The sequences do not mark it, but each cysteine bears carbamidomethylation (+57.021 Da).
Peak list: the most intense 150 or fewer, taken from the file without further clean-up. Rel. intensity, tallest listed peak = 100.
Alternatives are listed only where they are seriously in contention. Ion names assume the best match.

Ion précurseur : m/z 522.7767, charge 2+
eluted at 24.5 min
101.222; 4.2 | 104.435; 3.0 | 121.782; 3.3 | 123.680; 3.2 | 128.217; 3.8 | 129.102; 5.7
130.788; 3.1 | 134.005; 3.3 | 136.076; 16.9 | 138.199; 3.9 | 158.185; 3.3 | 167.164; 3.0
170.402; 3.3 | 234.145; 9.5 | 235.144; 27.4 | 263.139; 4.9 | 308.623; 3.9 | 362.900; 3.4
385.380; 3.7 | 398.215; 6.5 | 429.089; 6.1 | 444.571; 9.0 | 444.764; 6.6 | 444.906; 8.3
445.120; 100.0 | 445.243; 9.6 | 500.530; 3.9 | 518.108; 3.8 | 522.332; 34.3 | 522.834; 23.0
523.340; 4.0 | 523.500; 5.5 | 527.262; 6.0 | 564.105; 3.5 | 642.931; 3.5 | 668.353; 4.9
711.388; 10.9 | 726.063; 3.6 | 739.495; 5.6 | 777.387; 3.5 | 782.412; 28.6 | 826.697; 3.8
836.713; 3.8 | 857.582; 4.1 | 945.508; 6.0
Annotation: y4 = 398.215; y5 = 527.262; y7 = 711.388; y8 = 782.412; b2 = 263.139; a2 = 235.144; imm Y = 136.076
Leading candidate: VYAAIEAGDK[Label:13C(6)15N(2)], possible, 55%; else none of these, possible, 45%
Precursor neutral mass: 1043.539 Da

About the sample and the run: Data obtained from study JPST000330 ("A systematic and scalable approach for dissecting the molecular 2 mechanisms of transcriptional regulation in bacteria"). Origin (species): Escherichia coli. Digestion protease: trypsin. Instrument and fragmentation method: LTQ Orbitrap Elite, HCD.